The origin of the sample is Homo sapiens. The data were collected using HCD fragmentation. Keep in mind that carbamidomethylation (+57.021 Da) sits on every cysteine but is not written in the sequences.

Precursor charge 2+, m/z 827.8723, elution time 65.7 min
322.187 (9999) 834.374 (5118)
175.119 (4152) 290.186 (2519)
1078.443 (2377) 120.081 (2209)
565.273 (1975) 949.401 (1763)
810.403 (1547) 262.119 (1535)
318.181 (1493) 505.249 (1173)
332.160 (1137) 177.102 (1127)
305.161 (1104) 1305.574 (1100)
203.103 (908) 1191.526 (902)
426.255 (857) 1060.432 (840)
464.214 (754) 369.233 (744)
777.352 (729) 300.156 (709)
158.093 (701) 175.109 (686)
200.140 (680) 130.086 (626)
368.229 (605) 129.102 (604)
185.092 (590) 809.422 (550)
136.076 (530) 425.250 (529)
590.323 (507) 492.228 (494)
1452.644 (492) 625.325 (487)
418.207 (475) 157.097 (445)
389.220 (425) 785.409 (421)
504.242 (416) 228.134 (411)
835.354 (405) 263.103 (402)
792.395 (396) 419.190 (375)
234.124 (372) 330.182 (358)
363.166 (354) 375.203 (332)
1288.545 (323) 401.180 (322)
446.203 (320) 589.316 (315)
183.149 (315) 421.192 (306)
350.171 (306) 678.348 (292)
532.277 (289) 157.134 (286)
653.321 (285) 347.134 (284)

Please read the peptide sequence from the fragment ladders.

The neutral mass calculated from the precursor m/z 827.8723 and charge 2+ is 1653.730 Da.

In the y series, reading runs from the C-terminus and begins at water plus a proton (19.018):
y1 175.119: +156.101 = R
y3 418.207: +243.088 = possibly D + Q, or E + N, or G + W (order not shown)
y4 565.273: +147.066 = F
y6 777.352: +212.079 = possibly D + P (order not shown)
y7 834.374: +57.022 = G
y8 949.401: +115.027 = D
y9 1078.443: +129.042 = a gap consistent with E
y10 1191.526: +113.083 = L/I
y11 1305.574: +114.048 = N
y12 1452.644: +147.070 = F
From the last y ion to the intact peptide (MH+): 202.09 = possibly A + M, or T + T (order not shown)

Starting from a proton (1.007), the b series reads from the N-terminus:
b2 203.103: +202.096 = possibly A + M, or T + T (order not shown)
b3 350.171: +147.068 = F
b4 464.214: +114.043 = N

Sequence with mass gaps: [gap 202.096]FNL[gap 129.042]DG[gap 212.079]F[gap 243.088]R. I and L are not distinguished.

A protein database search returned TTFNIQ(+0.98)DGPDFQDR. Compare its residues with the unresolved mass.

TT weighs 202.095, for the gap of 202.096.
Q(+0.98) weighs 129.043, for the gap of 129.042.
PD weighs 212.080, for the gap of 212.079.
QD weighs 243.086, for the gap of 243.088.
The whole peptide comes to 1653.727 Da, against 1653.730 measured.

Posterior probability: 99%
Labelled peaks:
y1: 175.119
y3: 418.207
y4: 565.273
y6: 777.352
y7: 834.374
y8: 949.401
y9: 1078.443
y10: 1191.526
y11: 1305.574
y12: 1452.644
b2: 203.103
b3: 350.171
b4: 464.214
y1-NH3: 158.093
y3-NH3: 401.180
y9-H2O: 1060.432
y11-NH3: 1288.545
b2-H2O: 185.092
b3-H2O: 332.160
b4-H2O: 446.203
a2: 175.109
internal NI-CO: 200.140
internal NI: 228.134
internal FN-CO: 234.124
internal FN: 262.119
internal DF: 263.103
internal TFN: 363.166
internal FNI: 375.203
internal FNIQ(+0.98): 504.242
imm(F): 120.081